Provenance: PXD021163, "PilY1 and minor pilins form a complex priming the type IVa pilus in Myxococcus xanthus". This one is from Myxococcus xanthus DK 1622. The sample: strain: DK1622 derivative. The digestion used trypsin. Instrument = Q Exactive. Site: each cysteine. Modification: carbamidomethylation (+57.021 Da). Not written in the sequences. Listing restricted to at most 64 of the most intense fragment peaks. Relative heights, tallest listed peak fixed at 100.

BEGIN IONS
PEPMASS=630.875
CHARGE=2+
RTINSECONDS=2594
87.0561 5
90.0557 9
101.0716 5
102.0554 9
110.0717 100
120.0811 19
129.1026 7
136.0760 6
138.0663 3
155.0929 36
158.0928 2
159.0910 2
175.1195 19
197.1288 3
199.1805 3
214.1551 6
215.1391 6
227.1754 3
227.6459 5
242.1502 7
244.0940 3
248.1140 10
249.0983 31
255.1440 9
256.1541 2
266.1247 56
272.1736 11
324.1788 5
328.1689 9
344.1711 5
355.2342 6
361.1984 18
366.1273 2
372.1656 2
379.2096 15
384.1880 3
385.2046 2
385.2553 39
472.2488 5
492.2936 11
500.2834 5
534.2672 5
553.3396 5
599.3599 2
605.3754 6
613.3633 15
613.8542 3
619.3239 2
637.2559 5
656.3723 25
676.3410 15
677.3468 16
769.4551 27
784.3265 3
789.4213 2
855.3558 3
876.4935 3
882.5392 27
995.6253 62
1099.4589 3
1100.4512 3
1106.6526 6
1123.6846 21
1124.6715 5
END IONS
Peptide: HQLLLGVDLPR
Certainty: confident
Modifications: none
Chemical formula: C57H97N17O15
Theoretical neutral mass: 1259.7350 Da
Neutral mass: 1259.735 Da
Order not fixed by the main ion series: G6-V7
Peak identities: 175.1195 -> y1 +R; 272.1736 -> y2 +P; 385.2553 -> y3 +L; 500.2834 -> y4 +D; 656.3723 -> y6 +GV; 769.4551 -> y7 +L; 882.5392 -> y8 +L; 995.6253 -> y9 +L; 1123.6846 -> y10 +Q; 266.1247 -> b2 +HQ; 379.2096 -> b3 +L; 492.2936 -> b4 +L; 605.3754 -> b5 +L; 876.4935 -> b8 +GVD; 158.0928 -> y1-NH3; 255.1440 -> y2-NH3; 1106.6526 -> y10-NH3; 553.3396 -> y10-H2O++; 248.1140 -> b2-H2O; 249.0983 -> b2-NH3; 361.1984 -> b3-H2O; 199.1805 -> int LL-CO; 214.1551 -> int QL-CO; 227.1754 -> int LL; 242.1502 -> int QL; 355.2342 -> int QLL; 101.0716 -> immonium Q; 110.0717 -> immonium H